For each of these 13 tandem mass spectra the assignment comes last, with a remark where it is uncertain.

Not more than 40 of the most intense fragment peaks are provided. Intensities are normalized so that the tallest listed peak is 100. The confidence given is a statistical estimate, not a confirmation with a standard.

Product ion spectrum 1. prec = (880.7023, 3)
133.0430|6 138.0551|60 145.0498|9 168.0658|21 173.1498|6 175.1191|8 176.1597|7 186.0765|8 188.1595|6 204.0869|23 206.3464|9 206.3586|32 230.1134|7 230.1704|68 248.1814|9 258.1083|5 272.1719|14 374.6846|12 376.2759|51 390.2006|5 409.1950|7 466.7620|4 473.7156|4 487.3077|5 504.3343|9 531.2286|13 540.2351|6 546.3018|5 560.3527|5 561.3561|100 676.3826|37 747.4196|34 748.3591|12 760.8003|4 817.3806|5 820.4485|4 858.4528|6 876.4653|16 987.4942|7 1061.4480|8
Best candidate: [TMT6plex]-C[Carbamidomethyl]RSDS[Phospho]EDEC[Carbamidomethyl]STQEADGQK[TMT6plex]
ID confidence: confident
Competing matches: nothing close
PTMs: a TMT 6/10/11-plex tag on the N-terminus, carbamidomethylation on C1, phosphorylation on S5, carbamidomethylation on C9 and a TMT 6/10/11-plex tag on K18
Elemental formula: C93[13C]8H165N28[15N]2O46PS2
Bonds covered: 9 of 17
Assignments: {"133.0430": "imm C(cam)", "230.1134": "internal TQ", "230.1704": "cleaved tag", "258.1083": "internal QE", "374.6846": "b4^2", "376.2759": "y1", "390.2006": "b1", "409.1950": "b5-H3PO4^2", "473.7156": "b6-H3PO4^2", "487.3077": "y2-NH3", "504.3343": "y2", "531.2286": "b7-H3PO4^2", "546.3018": "b2", "561.3561": "y3", "676.3826": "y4", "747.4196": "y5", "748.3591": "b4", "817.3806": "b5-H3PO4", "858.4528": "y6-H2O", "876.4653": "y6", "987.4942": "y7-NH3", "1061.4480": "b7-H3PO4"}

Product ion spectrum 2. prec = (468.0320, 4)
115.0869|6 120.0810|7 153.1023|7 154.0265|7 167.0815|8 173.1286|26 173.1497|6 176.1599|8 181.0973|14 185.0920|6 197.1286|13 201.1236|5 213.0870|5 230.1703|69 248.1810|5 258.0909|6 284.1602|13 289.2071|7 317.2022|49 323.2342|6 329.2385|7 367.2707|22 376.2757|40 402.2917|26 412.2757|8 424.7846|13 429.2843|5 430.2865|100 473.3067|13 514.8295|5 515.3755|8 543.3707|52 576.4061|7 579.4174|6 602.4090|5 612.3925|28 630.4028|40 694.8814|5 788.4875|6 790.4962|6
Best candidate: [TMT6plex]-SLLSLT[Phospho]PDK[TMT6plex]K[TMT6plex]
ID confidence: confident
Competing matches: nothing close
PTMs: a TMT 6/10/11-plex tag on the N-terminus, phosphorylation on T6, a TMT 6/10/11-plex tag on K9 and a TMT 6/10/11-plex tag on K10
Elemental formula: C73[13C]12H149N15[15N]3O25P
Bonds covered: 8 of 9
From protein: Protein FAM83B (FAM83B, Q5T0W9)
Protein's organism: Homo sapiens
Assignments: {"173.1286": "internal LS-CO", "185.0920": "internal PD-CO", "201.1236": "internal LS", "213.0870": "internal PD", "230.1703": "cleaved tag", "289.2071": "a1", "317.2022": "b1", "367.2707": "y2^2", "376.2757": "y1", "402.2917": "a2", "412.2757": "b2-H2O", "424.7846": "y3^2", "430.2865": "b2", "473.3067": "y4^2", "514.8295": "y5-H3PO4^2", "515.3755": "a3", "543.3707": "b3", "602.4090": "a4", "612.3925": "b4-H2O", "630.4028": "b4"}

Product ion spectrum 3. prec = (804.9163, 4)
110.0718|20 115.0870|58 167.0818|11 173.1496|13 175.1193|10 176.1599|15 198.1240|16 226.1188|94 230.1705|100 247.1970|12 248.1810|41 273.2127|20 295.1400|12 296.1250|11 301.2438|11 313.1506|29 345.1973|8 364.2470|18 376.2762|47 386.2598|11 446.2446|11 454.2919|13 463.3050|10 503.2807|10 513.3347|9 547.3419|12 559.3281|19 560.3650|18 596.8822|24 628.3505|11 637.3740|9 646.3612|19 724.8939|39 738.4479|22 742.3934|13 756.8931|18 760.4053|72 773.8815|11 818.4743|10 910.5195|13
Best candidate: none found

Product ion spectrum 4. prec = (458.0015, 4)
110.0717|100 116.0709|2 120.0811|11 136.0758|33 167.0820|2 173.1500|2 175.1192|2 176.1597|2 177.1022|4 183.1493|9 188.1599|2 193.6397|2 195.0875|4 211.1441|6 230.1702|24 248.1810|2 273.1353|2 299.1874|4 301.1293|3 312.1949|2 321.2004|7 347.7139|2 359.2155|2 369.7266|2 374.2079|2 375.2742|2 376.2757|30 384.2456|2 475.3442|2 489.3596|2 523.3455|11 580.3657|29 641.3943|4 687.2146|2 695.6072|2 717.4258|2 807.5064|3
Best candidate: [TMT6plex]-RATT[Phospho]PLYHGFK[TMT6plex]
ID confidence: leaning
Competing matches: [TMT6plex]-RAT[Phospho]TPLYHGFK[TMT6plex], doubtful
From protein: E3 ubiquitin-protein ligase UBR4 (UBR4, Q5T4S7)
Protein's organism: Homo sapiens
Assignments (first sequence): {"110.0717": "imm H", "120.0811": "imm F", "136.0758": "imm Y", "183.1493": "internal PL-CO", "193.6397": "b1^2", "195.0875": "internal HG", "211.1441": "internal PL", "230.1702": "cleaved tag", "273.1353": "internal YH-CO", "301.1293": "internal YH", "321.2004": "b4-H3PO4^2", "359.2155": "y4^2", "369.7266": "b5-H3PO4^2", "374.2079": "internal PLY", "376.2757": "y1", "523.3455": "y2", "580.3657": "y3", "641.3943": "b4-H3PO4", "717.4258": "y4"}

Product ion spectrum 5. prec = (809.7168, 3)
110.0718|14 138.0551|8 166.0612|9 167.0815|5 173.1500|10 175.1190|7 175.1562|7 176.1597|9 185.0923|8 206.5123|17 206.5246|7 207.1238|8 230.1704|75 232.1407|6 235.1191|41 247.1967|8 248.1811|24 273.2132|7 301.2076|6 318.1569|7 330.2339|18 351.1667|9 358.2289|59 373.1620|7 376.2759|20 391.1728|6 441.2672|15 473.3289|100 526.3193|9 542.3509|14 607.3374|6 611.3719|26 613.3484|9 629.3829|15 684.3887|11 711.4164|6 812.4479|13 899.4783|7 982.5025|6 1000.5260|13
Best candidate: [TMT6plex]-QPASAQSTPSTT[Phospho]PHSS[Phospho]PK[TMT6plex]
ID confidence: leaning
Competing matches: [TMT6plex]-QPASAQSTPS[Phospho]TTPHSS[Phospho]PK[TMT6plex], doubtful; [TMT6plex]-QPASAQSTPST[Phospho]TPHSS[Phospho]PK[TMT6plex], doubtful
From protein: Putative monooxygenase p33MONOX (KIAA1191, Q96A73)
Protein's organism: Homo sapiens
Assignments (first sequence): {"110.0718": "imm H", "167.0815": "internal PS-H2O", "185.0923": "internal PS", "207.1238": "internal PH-CO", "230.1704": "cleaved tag", "235.1191": "internal PH", "330.2339": "a1", "358.2289": "b1", "376.2759": "y1", "473.3289": "y2", "526.3193": "b3", "542.3509": "y3-H3PO4", "613.3484": "b4", "629.3829": "y4-H3PO4", "684.3887": "b5", "812.4479": "b6", "899.4783": "b7", "1000.5260": "b8"}

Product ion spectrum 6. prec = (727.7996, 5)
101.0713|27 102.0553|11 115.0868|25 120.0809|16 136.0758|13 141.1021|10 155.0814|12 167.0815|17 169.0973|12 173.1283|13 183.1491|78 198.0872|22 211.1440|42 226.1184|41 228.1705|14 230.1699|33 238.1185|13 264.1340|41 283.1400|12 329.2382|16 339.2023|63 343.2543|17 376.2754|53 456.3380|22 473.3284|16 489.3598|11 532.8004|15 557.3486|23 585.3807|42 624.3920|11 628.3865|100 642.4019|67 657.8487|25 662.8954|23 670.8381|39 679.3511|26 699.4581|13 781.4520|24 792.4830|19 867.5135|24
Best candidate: unidentified

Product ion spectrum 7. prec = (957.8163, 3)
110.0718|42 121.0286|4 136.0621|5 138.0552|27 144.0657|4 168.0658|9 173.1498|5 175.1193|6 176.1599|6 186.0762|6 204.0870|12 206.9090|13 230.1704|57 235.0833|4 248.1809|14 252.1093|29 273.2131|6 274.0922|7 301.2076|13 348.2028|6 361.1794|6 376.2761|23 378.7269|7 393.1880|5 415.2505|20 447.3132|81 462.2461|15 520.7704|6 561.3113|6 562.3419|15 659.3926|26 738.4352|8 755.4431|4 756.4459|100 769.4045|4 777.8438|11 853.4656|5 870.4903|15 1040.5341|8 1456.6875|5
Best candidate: [TMT6plex]-ANPQERDGVY[Phospho]DVPLHNPPDAK[TMT6plex] via the M+1 peak
ID confidence: confident
Competing matches: nothing close
PTMs: a TMT 6/10/11-plex tag on the N-terminus, phosphorylation on Y10 and a TMT 6/10/11-plex tag on K21
Elemental formula: C117[13C]8H195N32[15N]2O41P
Bonds covered: 11 of 20
From protein: Enhancer of filamentation 1 (NEDD9, Q14511)
Protein's organism: Homo sapiens
Assignments: {"110.0718": "imm H", "230.1704": "cleaved tag", "252.1093": "internal HN", "273.2131": "a1", "301.2076": "b1", "348.2028": "internal PLH", "376.2761": "y1", "378.7269": "y5^2", "415.2505": "b2", "447.3132": "y2", "462.2461": "internal PLHN", "520.7704": "b7^2", "562.3419": "y3", "659.3926": "y4", "738.4352": "y5-H2O", "756.4459": "y5", "769.4045": "b5", "777.8438": "b11^2", "853.4656": "y6-NH3", "870.4903": "y6", "1040.5341": "b7"}

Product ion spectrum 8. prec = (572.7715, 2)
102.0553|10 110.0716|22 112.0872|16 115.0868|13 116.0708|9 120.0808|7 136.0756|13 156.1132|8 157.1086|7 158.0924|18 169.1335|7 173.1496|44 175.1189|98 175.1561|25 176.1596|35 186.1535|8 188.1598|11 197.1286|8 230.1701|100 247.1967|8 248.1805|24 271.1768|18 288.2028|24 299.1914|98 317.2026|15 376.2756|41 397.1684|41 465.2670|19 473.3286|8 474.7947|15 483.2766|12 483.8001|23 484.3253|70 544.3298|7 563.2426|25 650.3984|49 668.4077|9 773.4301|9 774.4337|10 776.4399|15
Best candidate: [TMT6plex]-S[Phospho]PS[Phospho]PVLR
ID confidence: confident
Competing matches: nothing close
PTMs: a TMT 6/10/11-plex tag on the N-terminus, phosphorylation on S1 and phosphorylation on S3
Elemental formula: C41[13C]4H80N11[15N]O18P2
Bonds covered: 4 of 6
From protein: Eukaryotic translation initiation factor 4 gamma 3 (EIF4G3, O43432)
Protein's organism: Homo sapiens
Assignments: {"112.0872": "imm R-NH3", "157.1086": "y1-H2O", "158.0924": "y1-NH3", "175.1189": "y1", "230.1701": "cleaved tag", "271.1768": "y2-NH3", "288.2028": "y2", "397.1684": "b1", "484.3253": "y4", "563.2426": "b3-H3PO4", "650.3984": "y6-H3PO4"}

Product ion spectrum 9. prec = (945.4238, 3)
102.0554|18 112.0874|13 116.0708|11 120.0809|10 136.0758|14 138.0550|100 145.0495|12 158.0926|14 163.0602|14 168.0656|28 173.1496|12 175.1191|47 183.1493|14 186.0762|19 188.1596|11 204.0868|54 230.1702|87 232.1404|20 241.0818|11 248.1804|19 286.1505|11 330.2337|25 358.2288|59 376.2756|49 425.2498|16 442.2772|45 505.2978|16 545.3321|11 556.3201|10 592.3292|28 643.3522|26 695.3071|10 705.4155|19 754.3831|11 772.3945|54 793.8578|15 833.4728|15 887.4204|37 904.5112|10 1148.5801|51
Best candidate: no peptide assigned

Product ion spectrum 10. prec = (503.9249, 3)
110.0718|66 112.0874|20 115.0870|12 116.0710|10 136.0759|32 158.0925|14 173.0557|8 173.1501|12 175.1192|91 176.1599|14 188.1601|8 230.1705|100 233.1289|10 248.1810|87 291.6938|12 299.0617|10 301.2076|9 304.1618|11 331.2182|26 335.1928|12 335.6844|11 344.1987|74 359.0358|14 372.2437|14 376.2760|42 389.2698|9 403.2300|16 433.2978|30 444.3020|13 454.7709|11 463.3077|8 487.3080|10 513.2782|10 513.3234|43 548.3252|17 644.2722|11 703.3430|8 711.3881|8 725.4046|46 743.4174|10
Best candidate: [TMT6plex]-TLS[Phospho]PDQRVER
ID confidence: confident
Competing matches: nothing close
PTMs: a TMT 6/10/11-plex tag on the N-terminus and phosphorylation on S3
Elemental formula: C57[13C]4H106N18[15N]O23P
Bonds covered: 6 of 9
From protein: Inhibitor of growth protein 5 (ING5, Q8WYH8)
Protein's organism: Homo sapiens
Assignments: {"112.0874": "imm R-NH3", "158.0925": "y1-NH3", "175.1192": "y1", "230.1705": "cleaved tag", "304.1618": "y2", "331.2182": "b1", "335.1928": "y5-H2O^2", "335.6844": "y5-NH3^2", "344.1987": "y5^2", "403.2300": "y3", "444.3020": "b2", "513.2782": "internal QRVE", "513.3234": "b3-H3PO4", "725.4046": "b5-H3PO4"}

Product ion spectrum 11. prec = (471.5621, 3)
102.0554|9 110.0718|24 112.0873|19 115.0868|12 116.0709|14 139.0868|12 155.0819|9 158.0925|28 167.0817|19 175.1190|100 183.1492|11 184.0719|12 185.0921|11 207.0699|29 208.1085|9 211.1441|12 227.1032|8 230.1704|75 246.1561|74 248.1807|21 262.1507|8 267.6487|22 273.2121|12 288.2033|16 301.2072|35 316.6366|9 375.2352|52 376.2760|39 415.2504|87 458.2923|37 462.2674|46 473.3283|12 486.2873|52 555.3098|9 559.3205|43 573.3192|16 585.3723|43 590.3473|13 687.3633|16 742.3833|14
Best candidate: [TMT6plex]-ANASNS[Phospho]PSSLR
ID confidence: confident
Competing matches: nothing close
PTMs: a TMT 6/10/11-plex tag on the N-terminus and phosphorylation on S6
Elemental formula: C51[13C]4H95N17[15N]O23P
Bonds covered: 10 of 10
From protein: BEN domain-containing protein 3 (BEND3, Q5T5X7)
Protein's organism: Homo sapiens
Assignments: {"112.0873": "imm R-NH3", "158.0925": "y1-NH3", "167.0817": "internal PS-H2O", "175.1190": "y1", "185.0921": "internal PS", "230.1704": "cleaved tag", "273.2121": "a1", "288.2033": "y2", "301.2072": "b1", "375.2352": "y3", "415.2504": "b2", "458.2923": "a3", "462.2674": "y4", "486.2873": "b3", "555.3098": "b4-H2O", "559.3205": "y5", "573.3192": "b4", "687.3633": "b5", "742.3833": "y7-H3PO4"}

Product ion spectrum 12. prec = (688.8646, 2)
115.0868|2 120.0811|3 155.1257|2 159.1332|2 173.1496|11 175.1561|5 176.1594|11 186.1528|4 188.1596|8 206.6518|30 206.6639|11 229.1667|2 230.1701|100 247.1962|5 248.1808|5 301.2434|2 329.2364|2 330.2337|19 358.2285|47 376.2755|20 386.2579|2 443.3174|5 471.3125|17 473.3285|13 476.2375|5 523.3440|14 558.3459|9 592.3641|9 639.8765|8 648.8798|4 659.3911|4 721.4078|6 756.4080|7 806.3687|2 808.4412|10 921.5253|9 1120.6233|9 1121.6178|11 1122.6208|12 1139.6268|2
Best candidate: [TMT6plex]-QLSES[Phospho]FK[TMT6plex]
ID confidence: confident
Competing matches: nothing close
PTMs: a TMT 6/10/11-plex tag on the N-terminus, phosphorylation on S5 and a TMT 6/10/11-plex tag on K7
Elemental formula: C53[13C]8H100N11[15N]2O20P
Bonds covered: 5 of 6
From protein: FACT complex subunit SSRP1 (SSRP1, Q08945)
Protein's organism: Homo sapiens
Assignments: {"120.0811": "imm F", "230.1701": "cleaved tag", "330.2337": "a1", "358.2285": "b1", "376.2755": "y1", "443.3174": "a2", "471.3125": "b2", "523.3440": "y2", "558.3459": "b3", "592.3641": "y3-H3PO4", "639.8765": "precursor-H3PO4^2", "721.4078": "y4-H3PO4", "756.4080": "b5-H3PO4", "808.4412": "y5-H3PO4", "921.5253": "y6-H3PO4"}

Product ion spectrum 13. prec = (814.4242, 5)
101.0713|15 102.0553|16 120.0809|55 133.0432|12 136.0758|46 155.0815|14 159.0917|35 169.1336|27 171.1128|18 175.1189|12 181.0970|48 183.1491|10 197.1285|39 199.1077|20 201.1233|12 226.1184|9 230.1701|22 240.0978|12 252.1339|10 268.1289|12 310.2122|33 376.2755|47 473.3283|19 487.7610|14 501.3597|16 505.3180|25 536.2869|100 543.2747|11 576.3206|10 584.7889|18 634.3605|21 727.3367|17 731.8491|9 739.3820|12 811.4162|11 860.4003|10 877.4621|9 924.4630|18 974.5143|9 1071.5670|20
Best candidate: unidentified

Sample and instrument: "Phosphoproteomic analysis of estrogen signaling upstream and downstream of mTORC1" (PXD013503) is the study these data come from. Species: Homo sapiens. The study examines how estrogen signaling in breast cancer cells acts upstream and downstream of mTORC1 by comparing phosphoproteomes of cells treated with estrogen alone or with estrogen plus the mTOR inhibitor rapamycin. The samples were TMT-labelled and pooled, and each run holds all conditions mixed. Measurements were performed with Q Exactive as the instrument.